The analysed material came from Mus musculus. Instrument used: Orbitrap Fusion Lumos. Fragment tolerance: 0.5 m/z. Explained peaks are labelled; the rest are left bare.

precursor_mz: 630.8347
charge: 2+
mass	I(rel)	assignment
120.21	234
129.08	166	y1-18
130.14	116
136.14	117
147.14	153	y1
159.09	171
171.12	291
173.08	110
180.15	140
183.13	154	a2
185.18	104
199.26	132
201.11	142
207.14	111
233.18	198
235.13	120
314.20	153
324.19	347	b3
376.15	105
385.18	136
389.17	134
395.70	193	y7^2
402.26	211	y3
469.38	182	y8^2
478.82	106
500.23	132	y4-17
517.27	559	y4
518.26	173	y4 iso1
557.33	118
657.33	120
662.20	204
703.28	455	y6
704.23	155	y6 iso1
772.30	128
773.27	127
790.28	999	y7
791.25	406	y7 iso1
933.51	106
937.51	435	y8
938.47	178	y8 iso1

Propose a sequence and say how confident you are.
(-17.03)-QVLFSADDRVK - 0.99